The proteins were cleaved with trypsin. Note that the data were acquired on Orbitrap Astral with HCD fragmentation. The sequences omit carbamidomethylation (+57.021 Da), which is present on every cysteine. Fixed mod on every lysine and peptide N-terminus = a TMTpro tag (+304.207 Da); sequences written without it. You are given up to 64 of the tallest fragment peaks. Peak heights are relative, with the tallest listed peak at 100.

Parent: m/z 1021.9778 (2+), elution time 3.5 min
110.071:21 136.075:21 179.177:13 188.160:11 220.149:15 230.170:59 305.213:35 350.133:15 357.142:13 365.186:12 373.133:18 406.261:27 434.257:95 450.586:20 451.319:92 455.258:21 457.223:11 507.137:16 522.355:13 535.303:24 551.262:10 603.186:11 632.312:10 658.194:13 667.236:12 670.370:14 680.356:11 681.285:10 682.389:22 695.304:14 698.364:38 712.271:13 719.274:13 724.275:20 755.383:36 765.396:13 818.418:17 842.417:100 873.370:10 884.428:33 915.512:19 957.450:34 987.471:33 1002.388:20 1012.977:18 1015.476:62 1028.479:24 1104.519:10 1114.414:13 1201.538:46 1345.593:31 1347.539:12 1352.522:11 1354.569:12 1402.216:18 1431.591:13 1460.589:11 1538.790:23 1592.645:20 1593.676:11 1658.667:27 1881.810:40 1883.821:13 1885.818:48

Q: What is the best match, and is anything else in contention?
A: ETYGEMADCCAK, probability 99%

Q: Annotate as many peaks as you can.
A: 842.42 [y4]; 434.26 [b1]; 451.32 [y1]; 1015.48 [b6]; 1201.54 [b8]; 698.36 [b3]; 755.38 [b4]; 305.21 [intact tag]; 957.45 [y5]; 987.47 [a6]; 884.43 [b5]; 1345.59 [y9]; 406.26 [a1]; 1028.48 [y6]; 535.30 [b2]; 682.39 [y3]; 136.08 [immonium Y]; 1592.65 [b11]; 1012.98 [precursor-H2O++]; 350.13 [int. YGE]; 670.37 [a3]; 522.36 [y2]; 680.36 [b3-H2O]

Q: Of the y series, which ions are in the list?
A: y1, y2, y3, y4, y5, y6 and y9.

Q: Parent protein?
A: Albumin (ALB, P02768), residues 106 to 117.

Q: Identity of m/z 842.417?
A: The peak at m/z 842.417 comes from y4, that is, the last 4 residues (CCAK), charge 1+.

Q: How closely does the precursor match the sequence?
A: A theoretical m/z of 1021.9775 puts the error at +0.3 ppm.